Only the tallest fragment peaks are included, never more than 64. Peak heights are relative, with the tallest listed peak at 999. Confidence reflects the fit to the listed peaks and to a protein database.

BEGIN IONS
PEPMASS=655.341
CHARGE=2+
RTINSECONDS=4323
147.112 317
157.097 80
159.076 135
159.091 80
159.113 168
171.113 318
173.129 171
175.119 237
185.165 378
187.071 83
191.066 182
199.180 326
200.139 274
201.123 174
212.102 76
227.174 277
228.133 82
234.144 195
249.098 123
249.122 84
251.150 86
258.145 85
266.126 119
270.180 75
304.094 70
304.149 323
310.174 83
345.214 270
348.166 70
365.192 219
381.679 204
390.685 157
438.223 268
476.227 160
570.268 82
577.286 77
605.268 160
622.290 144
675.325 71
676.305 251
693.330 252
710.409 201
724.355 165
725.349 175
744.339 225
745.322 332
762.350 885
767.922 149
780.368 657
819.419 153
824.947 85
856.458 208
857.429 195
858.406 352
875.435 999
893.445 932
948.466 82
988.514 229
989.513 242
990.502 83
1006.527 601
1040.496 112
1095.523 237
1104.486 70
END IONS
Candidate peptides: {"QHVQEASILLGD": 0.99}
PTMs: none
Calculated monoisotopic mass: 1308.6674 Da
Share of listed intensity explained: 63%
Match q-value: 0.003
Observed mass: 1308.667 Da
Order taken from the database: Q1-H2, Q4-E5, G11-D12
Identified fragments:
b8-H2O 875.435
b8 893.445
b7-H2O 762.350
b7 780.368
b9 1006.527
internal IL-CO 199.180
y3 304.149
internal LG 171.113
internal IL 227.174
internal VQ-CO 200.139
b8-H2O++ 438.223
b6 693.330
b6-NH3 676.305
b9-H2O 13C 989.513
b9-H2O 988.514
b3 365.192
b7-H2O++ 381.679
y2 191.066
internal SI 201.123
internal SI-CO 173.129
b5-NH3 605.268
b4-NH3 476.227
b7++ 390.685
b5 622.290
internal AS 159.076
b2-NH3 249.098
b2 266.126
internal VQ 228.133
b6-H2O 675.325
b3-NH3 348.166

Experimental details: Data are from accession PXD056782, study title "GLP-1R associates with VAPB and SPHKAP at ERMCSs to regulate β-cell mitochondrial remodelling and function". Taxon: Rattus norvegicus. Sample conditions: material: beta cell line (insulinoma cells); extract: anti-FLAG co-immunoprecipitate, on-bead tryptic digest. Protease used: trypsin. Run on Q Exactive, fragmented with HCD.